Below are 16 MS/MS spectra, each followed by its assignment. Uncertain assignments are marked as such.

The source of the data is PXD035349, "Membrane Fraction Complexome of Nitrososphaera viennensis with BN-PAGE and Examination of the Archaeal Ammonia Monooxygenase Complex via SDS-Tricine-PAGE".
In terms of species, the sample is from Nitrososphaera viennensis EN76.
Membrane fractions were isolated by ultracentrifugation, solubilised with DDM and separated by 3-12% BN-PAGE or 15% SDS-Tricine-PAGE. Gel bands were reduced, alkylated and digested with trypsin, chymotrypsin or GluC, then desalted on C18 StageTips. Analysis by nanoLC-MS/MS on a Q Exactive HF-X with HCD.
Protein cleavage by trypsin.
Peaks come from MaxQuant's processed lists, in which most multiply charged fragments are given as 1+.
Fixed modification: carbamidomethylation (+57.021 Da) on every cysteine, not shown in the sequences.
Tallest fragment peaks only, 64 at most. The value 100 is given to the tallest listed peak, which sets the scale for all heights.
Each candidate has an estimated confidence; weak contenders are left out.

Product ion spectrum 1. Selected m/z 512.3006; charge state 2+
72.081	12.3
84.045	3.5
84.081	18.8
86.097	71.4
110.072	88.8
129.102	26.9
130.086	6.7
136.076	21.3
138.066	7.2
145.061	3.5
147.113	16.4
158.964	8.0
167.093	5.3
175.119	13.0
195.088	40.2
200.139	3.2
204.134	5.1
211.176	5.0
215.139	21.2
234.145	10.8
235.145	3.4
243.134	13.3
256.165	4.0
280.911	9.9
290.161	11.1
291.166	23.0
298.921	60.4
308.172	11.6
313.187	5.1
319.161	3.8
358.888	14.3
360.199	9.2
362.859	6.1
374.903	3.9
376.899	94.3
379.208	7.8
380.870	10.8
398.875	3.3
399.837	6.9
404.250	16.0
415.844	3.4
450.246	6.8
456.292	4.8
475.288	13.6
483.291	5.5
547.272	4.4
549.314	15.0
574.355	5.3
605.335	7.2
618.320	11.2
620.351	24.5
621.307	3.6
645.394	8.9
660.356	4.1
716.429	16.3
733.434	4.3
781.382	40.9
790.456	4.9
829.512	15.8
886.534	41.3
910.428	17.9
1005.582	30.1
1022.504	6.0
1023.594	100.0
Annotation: imm(V) = 72.081 | imm(K-17) = 84.081 | imm(L/I) = 86.097 | imm(H) = 110.072 | y_1-18 = 129.102 | y_1-17 = 130.086 | int. GS = 145.061 | y_1 = 147.113 | a_2 = 167.093 | b_2 = 195.088 | y_2 = 234.145 | int. LAA = 256.165 | b_3-18 = 290.161 | y_3 = 291.166 | b_3 = 308.172 | int. GLAA = 313.187 | b_4 = 379.208 | y_4 = 404.250 | b_5 = 450.246 | y_5 = 475.288 | b_6 = 549.314 | y_6 = 574.355 | b_7 = 620.351 | y_7 = 645.394 | y_8 = 716.429 | b_8 = 733.434 | b_9 = 790.456 | y_9 = 829.512 | y_10 = 886.534 | precursor = 1023.594
Top candidate: HGLAAVALGSK - 0.99
Mods: none
Protein match: Kelch repeat-containing protein (NVIE_021080, A0A060HMI9)
Position in protein: 309-319
Species: Nitrososphaera viennensis

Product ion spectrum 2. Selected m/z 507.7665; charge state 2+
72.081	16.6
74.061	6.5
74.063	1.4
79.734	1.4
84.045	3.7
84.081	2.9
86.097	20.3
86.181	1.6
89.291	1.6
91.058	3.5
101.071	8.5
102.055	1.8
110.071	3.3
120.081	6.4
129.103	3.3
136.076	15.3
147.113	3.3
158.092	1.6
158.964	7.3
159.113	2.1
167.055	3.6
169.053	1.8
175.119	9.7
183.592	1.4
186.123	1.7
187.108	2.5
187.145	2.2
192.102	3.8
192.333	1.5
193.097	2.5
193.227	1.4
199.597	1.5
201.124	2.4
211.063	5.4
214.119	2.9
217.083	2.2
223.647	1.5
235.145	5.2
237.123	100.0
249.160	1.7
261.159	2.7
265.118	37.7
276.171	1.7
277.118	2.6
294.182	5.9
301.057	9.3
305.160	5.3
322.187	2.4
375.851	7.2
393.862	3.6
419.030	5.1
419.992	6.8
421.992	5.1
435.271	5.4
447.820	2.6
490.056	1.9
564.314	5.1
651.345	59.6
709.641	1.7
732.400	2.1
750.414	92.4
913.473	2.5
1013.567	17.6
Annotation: imm(V) = 72.081 | a_1 = 74.061 | imm(E-18) = 84.045 | imm(L/I) = 86.097 | imm(E) = 102.055 | imm(F) = 120.081 | imm(Y) = 136.076 | y_1-17 = 158.092 | int. VS-28 = 159.113 | y_1 = 175.119 | int. VS = 187.108 | int. SE = 217.083 | a_2 = 237.123 | int. IF = 261.159 | b_2 = 265.118 | y_2-17 = 305.160 | y_2 = 322.187 | y_3 = 435.271 | y_4 = 564.314 | y_5 = 651.345 | y_6-18 = 732.400 | y_6 = 750.414 | y_7 = 913.473
Top candidate: TYVSEIFR - 0.99
Mods: none
Protein match: histidine kinase (NVIE_021310, A0A060HLN9)
Position in protein: 157-164
Species: Nitrososphaera viennensis

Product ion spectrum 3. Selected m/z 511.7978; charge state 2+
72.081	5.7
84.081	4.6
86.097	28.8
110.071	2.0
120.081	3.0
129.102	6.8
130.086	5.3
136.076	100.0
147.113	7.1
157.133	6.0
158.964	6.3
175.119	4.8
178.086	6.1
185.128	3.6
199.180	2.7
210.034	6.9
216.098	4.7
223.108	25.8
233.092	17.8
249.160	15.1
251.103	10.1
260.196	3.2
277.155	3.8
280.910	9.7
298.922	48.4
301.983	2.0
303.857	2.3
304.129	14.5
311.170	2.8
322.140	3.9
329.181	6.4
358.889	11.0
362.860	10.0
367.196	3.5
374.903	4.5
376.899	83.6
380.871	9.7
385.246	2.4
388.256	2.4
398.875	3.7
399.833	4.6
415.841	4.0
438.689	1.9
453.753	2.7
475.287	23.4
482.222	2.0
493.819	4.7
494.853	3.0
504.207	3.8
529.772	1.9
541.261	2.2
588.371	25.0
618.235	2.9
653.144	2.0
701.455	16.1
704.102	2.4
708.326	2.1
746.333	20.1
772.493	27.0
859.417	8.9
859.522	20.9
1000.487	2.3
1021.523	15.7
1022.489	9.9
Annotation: imm(K-17) = 84.081 | imm(L/I) = 86.097 | y_1-18 = 129.102 | y_1-17 = 130.086 | imm(Y) = 136.076 | y_1 = 147.113 | int. AL-28 = 157.133 | int. AL = 185.128 | int. SQ = 216.098 | a_2 = 223.108 | b_2-18 = 233.092 | b_2 = 251.103 | y_2 = 260.196 | b_3-18 = 304.129 | int. LSQ-18 = 311.170 | b_3 = 322.140 | int. LSQ = 329.181 | int. SALL = 385.246 | y_3 = 388.256 | y_4 = 475.287 | y_5 = 588.371 | y_6 = 701.455 | y_7 = 772.493 | y_8 = 859.522
Top candidate: YSALLSQLK - 0.99
Mods: none
Protein match: tRNA (guanine(46)-N(7))-methyltransferase (NVIE_015460, A0A060HKM2)
Position in protein: 487-495
Species: Nitrososphaera viennensis

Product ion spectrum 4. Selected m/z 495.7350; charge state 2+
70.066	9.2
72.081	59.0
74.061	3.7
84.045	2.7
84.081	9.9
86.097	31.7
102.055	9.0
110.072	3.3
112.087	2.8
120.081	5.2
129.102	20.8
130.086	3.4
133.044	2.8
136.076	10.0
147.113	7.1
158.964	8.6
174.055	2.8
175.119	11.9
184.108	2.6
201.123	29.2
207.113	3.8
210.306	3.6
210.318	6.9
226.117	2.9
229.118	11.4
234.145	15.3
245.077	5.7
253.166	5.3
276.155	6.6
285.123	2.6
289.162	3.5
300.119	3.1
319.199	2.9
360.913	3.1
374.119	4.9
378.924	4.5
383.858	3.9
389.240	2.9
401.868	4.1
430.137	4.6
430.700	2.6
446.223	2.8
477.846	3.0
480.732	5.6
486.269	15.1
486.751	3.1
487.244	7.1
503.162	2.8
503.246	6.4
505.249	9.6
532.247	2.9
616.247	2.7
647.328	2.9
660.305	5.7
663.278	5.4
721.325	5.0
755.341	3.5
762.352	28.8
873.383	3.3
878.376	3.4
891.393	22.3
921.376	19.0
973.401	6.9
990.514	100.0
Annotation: imm(V) = 72.081 | imm(E-18) = 84.045 | imm(K-17) = 84.081 | imm(L/I) = 86.097 | imm(E) = 102.055 | y_1-18 = 129.102 | y_1-17 = 130.086 | y_1 = 147.113 | a_2 = 201.123 | b_2 = 229.118 | y_2 = 276.155 | int. EDE = 374.119 | y_3 = 389.240 | int. EDEE = 503.162 | y_5 = 647.328 | y_6 = 762.352 | y_7-18 = 873.383 | y_7 = 891.393
Top candidate: VEDEELEK - 0.99
Mods: none
Protein match: Proteasome subunit alpha (psmA1, A0A060HMB0)
Position in protein: 224-231
Species: Nitrososphaera viennensis

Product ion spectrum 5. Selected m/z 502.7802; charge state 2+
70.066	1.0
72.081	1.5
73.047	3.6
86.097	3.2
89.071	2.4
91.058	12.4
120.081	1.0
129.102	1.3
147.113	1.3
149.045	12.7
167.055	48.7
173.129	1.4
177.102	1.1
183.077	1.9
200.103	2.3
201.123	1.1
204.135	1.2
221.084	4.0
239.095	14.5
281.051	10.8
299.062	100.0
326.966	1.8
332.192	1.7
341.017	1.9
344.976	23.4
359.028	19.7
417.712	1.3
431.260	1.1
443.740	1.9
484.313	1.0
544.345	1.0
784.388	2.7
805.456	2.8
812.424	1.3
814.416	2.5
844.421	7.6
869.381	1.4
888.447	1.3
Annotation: imm(V) = 72.081 | imm(L/I) = 86.097 | imm(F) = 120.081 | y_1-18 = 129.102 | y_1 = 147.113 | b_2-17 = 183.077 | b_2 = 200.103 | y_2 = 204.135 | y_3 = 332.192 | y_4 = 431.260 | y_5 = 544.345 | y_7 = 805.456
Top candidate: AQNFLVQGK - 0.90
Mods: none
Protein match: Putative Mn2+-dependent serine/threonine protein kinase (NVIE_007880, A0A060HP79)
Position in protein: 144-152
Species: Nitrososphaera viennensis

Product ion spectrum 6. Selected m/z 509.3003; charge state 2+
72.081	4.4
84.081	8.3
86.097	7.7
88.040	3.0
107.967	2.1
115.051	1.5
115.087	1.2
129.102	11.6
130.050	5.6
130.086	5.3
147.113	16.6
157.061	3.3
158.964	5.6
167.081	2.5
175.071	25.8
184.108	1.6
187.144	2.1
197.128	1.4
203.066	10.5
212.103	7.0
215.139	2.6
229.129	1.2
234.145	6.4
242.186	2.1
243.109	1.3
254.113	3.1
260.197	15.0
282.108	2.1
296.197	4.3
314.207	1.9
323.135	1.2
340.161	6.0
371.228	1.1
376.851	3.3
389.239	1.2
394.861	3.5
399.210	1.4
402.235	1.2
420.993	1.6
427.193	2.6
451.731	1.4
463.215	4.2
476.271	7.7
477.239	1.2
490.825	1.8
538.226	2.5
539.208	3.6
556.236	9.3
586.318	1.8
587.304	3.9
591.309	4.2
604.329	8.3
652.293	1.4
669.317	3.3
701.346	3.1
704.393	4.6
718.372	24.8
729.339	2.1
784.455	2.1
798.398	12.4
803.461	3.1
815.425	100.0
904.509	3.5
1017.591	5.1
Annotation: imm(V) = 72.081 | imm(K-17) = 84.081 | imm(L/I) = 86.097 | imm(D) = 88.040 | y_1-18 = 129.102 | y_1-17 = 130.086 | y_1 = 147.113 | a_2 = 187.144 | b_2-18 = 197.128 | b_2 = 215.139 | y_2 = 234.145 | b_3-18 = 296.197 | b_3 = 314.207 | y_8^2+ = 402.235 | y_5 = 463.215 | y_6 = 591.309 | y_7 = 704.393 | b_8 = 784.455 | y_8 = 803.461 | y_9 = 904.509 | precursor = 1017.591
Top candidate: LTVIKGGDSK - 0.99
Mods: none
Protein match: Uncharacterized protein (NVIE_014340, A0A060HK50)
Position in protein: 80-89
Species: Nitrososphaera viennensis

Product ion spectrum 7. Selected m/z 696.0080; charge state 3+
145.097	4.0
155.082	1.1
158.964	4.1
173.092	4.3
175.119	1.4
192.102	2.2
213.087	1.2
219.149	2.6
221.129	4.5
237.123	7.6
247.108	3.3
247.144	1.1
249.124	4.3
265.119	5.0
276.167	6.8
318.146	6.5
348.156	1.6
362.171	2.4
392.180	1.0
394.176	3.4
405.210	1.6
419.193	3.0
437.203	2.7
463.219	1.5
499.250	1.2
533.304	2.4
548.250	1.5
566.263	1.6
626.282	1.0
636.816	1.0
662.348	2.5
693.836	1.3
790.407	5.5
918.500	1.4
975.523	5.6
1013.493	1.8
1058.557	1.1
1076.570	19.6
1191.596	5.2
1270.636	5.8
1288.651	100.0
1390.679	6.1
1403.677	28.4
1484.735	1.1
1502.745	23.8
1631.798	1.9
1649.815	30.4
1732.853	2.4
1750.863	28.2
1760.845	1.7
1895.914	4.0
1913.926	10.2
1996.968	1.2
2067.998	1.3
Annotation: a_2 = 145.097 | b_2-18 = 155.082 | b_2 = 173.092 | y_1 = 175.119 | int. DP = 213.087 | int. FV-28 = 219.149 | int. TF-28 = 221.129 | int. TY-28 = 237.123 | int. TY-18 = 247.108 | int. FV = 247.144 | int. TF = 249.124 | int. TY = 265.119 | y_2 = 276.167 | b_3-18 = 318.146 | int. FVD = 362.171 | y_3 = 405.210 | b_4-18 = 419.193 | b_4 = 437.203 | int. TFVD = 463.219 | int. PDTGK = 499.250 | y_4 = 533.304 | b_5-18 = 566.263 | y_5 = 662.348 | y_12-17^2+ = 693.836 | y_6 = 790.407 | y_7 = 918.500 | y_8 = 975.523 | y_9-18 = 1058.557 | y_9 = 1076.570 | y_10 = 1191.596 | y_11-18 = 1270.636 | y_11 = 1288.651 | y_12 = 1403.677 | y_13-18 = 1484.735 | y_13 = 1502.745 | y_14-18 = 1631.798 | y_14 = 1649.815 | y_15-18 = 1732.853 | y_15 = 1750.863 | y_16-18 = 1895.914 | y_16 = 1913.926 | y_17-18 = 1996.968
Top candidate: ATYTFVDPDTGKQEKETR - 0.99
Mods: none
Protein match: ABC efflux transporter, FtsX-domain permease protein (NVIE_028560, A0A060HPR4)
Position in protein: 181-198
Species: Nitrososphaera viennensis

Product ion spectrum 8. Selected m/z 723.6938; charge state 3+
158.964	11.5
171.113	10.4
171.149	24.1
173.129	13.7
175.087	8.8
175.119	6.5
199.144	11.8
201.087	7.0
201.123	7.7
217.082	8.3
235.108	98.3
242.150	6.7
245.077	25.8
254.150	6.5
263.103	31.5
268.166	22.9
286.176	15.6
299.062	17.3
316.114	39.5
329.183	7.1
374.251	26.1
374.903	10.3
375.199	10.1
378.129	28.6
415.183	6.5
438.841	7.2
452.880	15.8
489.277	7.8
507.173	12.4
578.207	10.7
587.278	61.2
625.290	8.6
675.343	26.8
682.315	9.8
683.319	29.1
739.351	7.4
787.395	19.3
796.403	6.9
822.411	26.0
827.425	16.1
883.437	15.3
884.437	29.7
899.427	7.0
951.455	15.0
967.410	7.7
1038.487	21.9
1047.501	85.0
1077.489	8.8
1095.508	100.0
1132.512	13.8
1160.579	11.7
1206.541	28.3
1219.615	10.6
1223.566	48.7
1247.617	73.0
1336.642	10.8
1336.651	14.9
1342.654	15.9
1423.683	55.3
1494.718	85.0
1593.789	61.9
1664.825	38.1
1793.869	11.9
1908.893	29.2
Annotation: b_2 = 171.113 | y_1 = 175.119 | b_3 = 242.150 | y_3 = 375.199 | y_5 = 587.278 | y_7 = 787.395 | b_9 = 827.425 | y_10 = 1132.512 | y_12 = 1342.654
Top candidate: GIADSGVNIPISEESLPDAER - 0.90
Mods: none
Protein match: Large ribosomal subunit protein uL18 (rpl18p, A0A060HR24)
Position in protein: 117-137
Species: Nitrososphaera viennensis

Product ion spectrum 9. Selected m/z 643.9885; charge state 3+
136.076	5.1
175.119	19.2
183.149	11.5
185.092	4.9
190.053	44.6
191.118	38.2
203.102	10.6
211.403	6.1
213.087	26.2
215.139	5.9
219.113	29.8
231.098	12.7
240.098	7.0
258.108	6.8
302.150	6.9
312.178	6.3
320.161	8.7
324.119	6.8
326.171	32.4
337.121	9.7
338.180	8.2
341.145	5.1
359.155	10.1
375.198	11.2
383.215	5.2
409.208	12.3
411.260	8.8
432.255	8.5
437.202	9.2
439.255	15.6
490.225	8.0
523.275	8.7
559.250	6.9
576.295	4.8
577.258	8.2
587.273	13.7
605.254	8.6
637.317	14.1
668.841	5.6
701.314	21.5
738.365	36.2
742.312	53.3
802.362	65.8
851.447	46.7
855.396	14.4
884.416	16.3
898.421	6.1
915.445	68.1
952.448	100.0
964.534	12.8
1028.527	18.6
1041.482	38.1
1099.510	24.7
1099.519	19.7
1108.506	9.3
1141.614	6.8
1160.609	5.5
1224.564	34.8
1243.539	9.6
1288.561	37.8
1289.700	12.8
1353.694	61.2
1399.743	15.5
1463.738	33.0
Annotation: y_1 = 175.119 | a_2 = 191.118 | b_2 = 219.113 | b_3-18 = 302.150 | y_2 = 312.178 | b_3 = 320.161 | int. PDL = 326.171 | int. QPD = 341.145 | int. TEQ = 359.155 | y_3 = 383.215 | int. PDLI = 439.255 | y_5-64 = 523.275 | b_5-18 = 559.250 | b_5 = 577.258 | y_5 = 587.273 | y_6-64 = 637.317 | y_12-17^2+ = 668.841 | y_6 = 701.314 | y_7-64 = 738.365 | y_7 = 802.362 | y_8-64 = 851.447 | b_8-18 = 884.416 | y_8-17 = 898.421 | y_8 = 915.445 | y_9-64 = 964.534 | y_9 = 1028.527 | y_10 = 1141.614 | y_12-64 = 1289.700 | y_12 = 1353.694 | y_13-18 = 1463.738
Top candidate: FATEQPDLILTNGM(+15.99)AHR - 0.99
Mods: oxidation on M14
Protein match: Copper-containing nitrite reductase (nirK, A0A060HKX3)
Position in protein: 204-220
Species: Nitrososphaera viennensis

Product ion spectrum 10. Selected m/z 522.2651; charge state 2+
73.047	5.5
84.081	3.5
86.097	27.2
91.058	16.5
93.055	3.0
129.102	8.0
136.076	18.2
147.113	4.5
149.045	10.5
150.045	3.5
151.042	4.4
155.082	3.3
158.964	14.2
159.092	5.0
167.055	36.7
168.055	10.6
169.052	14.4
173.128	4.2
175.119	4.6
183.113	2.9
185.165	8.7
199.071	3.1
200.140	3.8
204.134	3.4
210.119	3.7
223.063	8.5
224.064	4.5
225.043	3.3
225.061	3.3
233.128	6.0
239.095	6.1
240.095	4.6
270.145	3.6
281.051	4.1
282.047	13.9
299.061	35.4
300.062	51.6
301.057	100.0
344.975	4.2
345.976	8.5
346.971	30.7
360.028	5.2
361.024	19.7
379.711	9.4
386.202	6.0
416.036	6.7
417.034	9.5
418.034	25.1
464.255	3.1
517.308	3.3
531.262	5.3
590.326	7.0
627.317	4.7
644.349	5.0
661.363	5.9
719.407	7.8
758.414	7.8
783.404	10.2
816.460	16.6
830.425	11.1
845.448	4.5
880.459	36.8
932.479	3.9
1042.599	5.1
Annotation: imm(K-17) = 84.081 | imm(L/I) = 86.097 | y_1-18 = 129.102 | imm(Y) = 136.076 | y_1 = 147.113 | y_2 = 204.134 | a_2 = 233.128 | y_4 = 464.255 | y_5 = 627.317 | y_7-64 = 719.407 | y_7 = 783.404 | y_8-64 = 816.460 | y_8 = 880.459
Top candidate: YPGVYM(+15.99)LGK - 0.99
Mods: oxidation on M6
Protein match: FeS cluster assembly protein SufB (sufB, A0A060HPK8)
Position in protein: 300-308
Species: Nitrososphaera viennensis

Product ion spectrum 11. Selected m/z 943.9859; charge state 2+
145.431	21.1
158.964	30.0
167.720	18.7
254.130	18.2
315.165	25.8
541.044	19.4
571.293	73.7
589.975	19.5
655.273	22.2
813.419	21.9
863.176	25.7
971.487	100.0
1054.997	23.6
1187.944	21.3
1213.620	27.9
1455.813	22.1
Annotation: b_3 = 315.165 | y_5 = 571.293 | y_7 = 813.419 | y_9 = 971.487 | y_11 = 1213.620
Top candidate: TVNVLM(+15.99)ELGTLEPNANR - 0.90
Mods: oxidation on M6
Protein match: ABC-1 domain-containing protein (NVIE_027970, A0A060HKN0)
Position in protein: 354-370
Species: Nitrososphaera viennensis

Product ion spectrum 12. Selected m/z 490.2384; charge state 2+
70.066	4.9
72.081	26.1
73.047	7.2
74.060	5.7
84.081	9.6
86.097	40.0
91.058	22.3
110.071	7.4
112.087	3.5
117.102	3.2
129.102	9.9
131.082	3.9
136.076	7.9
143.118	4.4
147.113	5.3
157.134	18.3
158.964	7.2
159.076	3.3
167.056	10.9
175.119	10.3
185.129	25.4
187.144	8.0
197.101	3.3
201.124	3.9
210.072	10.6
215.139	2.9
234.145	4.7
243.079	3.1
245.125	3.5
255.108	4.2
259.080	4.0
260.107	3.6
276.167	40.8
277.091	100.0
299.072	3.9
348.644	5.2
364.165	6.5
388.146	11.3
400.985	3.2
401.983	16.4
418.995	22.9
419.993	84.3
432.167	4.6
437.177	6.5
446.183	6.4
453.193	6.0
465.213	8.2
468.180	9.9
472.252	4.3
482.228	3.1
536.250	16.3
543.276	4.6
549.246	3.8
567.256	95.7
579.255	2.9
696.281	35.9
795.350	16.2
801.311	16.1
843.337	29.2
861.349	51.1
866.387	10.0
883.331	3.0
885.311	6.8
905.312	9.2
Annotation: imm(V) = 72.081 | imm(T) = 74.060 | imm(K-17) = 84.081 | imm(L/I) = 86.097 | y_1-18 = 129.102 | y_1 = 147.113 | a_2 = 157.134 | b_2 = 185.129 | y_6^2+ = 348.644 | y_3 = 364.165 | y_4 = 465.213 | y_5 = 536.250 | y_6 = 696.281 | y_7 = 795.350 | y_8 = 866.387
Top candidate: LAVCATCGK - 0.99
Mods: only the fixed ones
Protein match: Putative anaerobic ribonucleoside-triphosphate reductase (NVIE_020280, A0A060HM85)
Position in protein: 680-688
Species: Nitrososphaera viennensis

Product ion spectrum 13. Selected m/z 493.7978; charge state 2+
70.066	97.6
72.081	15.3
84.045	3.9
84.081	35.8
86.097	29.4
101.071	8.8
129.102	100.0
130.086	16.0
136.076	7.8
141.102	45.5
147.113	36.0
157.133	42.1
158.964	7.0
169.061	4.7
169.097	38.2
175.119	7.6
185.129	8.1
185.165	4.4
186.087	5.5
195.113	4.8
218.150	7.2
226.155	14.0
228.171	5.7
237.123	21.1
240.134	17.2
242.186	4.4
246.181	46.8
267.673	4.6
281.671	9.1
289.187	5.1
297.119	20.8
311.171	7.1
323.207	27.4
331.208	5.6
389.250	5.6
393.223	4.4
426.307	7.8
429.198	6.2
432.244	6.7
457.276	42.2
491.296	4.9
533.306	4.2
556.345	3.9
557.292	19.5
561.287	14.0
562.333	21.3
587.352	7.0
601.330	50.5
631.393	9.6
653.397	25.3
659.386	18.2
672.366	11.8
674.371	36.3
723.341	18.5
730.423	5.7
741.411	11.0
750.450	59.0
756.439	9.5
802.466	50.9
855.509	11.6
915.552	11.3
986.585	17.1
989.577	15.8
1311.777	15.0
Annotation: imm(V) = 72.081 | imm(E-18) = 84.045 | imm(K-17) = 84.081 | imm(L/I) = 86.097 | y_1-18 = 129.102 | y_1-17 = 130.086 | y_1 = 147.113 | a_2 = 157.133 | b_2 = 185.129 | y_2-18 = 228.171 | y_2 = 246.181 | y_7-17^2+ = 393.223 | b_4 = 426.307 | int. LEAD = 429.198 | y_4 = 432.244 | y_5 = 561.287 | y_6 = 674.371 | b_7 = 741.411 | y_7 = 802.466 | y_8 = 915.552 | precursor = 986.585
Top candidate: AIKLEADVK - 0.99
Mods: none
Protein match: histidine kinase (NVIE_001570, A0A060HME2)
Position in protein: 499-507
Species: Nitrososphaera viennensis

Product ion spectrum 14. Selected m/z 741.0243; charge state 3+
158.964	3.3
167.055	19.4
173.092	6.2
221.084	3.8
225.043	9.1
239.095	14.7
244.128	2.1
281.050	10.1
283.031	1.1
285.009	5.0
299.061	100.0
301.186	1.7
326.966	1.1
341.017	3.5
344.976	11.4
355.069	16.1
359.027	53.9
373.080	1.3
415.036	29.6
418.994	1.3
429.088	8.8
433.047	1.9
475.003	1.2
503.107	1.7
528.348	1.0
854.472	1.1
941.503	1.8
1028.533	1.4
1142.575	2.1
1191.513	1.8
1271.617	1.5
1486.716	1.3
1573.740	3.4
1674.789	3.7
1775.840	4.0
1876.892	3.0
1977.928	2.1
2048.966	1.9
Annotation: b_2 = 173.092 | b_3 = 244.128 | y_3 = 301.186 | y_5 = 528.348 | y_8 = 854.472 | y_9 = 941.503 | y_10 = 1028.533 | y_11 = 1142.575 | y_12 = 1271.617 | y_15 = 1486.716 | y_16 = 1573.740 | y_17 = 1674.789 | y_18 = 1775.840 | y_19 = 1876.892 | y_21 = 2048.966
Top candidate: TAATTTTSSGAENSSNPDVKGPK - 0.90
Mods: none
Protein match: Putative cytochrome b/b6 (petB, A0A060HMP2)
Position in protein: 519-541
Species: Nitrososphaera viennensis

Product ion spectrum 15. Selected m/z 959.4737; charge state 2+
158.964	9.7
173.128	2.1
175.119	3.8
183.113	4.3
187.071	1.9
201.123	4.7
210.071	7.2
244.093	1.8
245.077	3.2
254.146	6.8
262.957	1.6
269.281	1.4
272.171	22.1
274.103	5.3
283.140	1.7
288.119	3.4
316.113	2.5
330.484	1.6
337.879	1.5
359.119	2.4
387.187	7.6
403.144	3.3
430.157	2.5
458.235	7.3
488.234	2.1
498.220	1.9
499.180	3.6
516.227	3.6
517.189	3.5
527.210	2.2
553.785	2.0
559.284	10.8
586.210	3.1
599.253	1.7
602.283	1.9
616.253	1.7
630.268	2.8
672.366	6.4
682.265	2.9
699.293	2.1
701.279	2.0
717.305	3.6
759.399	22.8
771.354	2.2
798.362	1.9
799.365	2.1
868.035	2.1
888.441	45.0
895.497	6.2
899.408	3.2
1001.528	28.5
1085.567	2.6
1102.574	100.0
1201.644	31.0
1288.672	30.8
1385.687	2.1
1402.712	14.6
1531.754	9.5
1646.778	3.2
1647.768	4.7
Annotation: a_2 = 173.128 | y_1 = 175.119 | b_2-18 = 183.113 | int. AD = 187.071 | b_2 = 201.123 | int. EN = 244.093 | int. DE = 245.077 | y_2 = 272.171 | int. SAD = 274.103 | int. TGE = 288.119 | int. ADE = 316.113 | int. DEN = 359.119 | b_4 = 387.187 | int. SADE = 403.144 | int. ADEN = 430.157 | y_4 = 458.235 | a_5 = 488.234 | b_5-18 = 498.220 | b_5 = 516.227 | y_5 = 559.284 | b_6 = 630.268 | y_6 = 672.366 | b_7-18 = 699.293 | b_7 = 717.305 | y_7 = 759.399 | b_8-18 = 798.362 | y_8 = 888.441 | b_9-18 = 899.408 | y_9 = 1001.528 | y_10 = 1102.574 | y_11 = 1201.644 | y_12 = 1288.672 | y_13-17 = 1385.687 | y_13 = 1402.712 | y_14 = 1531.754 | b_16 = 1646.778 | b_16 iso1 = 1647.768
Top candidate: LSADENSVTIESLTGEPR - 0.99
Mods: none
Protein match: Heat shock protein Hsp20 (hsp20-4, A0A060HNB5)
Position in protein: 132-149
Species: Nitrososphaera viennensis

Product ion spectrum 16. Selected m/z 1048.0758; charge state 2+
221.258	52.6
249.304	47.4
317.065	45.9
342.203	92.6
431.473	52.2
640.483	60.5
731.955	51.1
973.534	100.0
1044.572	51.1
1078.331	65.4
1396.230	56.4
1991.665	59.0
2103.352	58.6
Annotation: b_3 = 342.203 | y_9 = 973.534 | y_10 = 1044.572
Top candidate: EIVVPAGNTGIAPGPVLSEFK - 0.60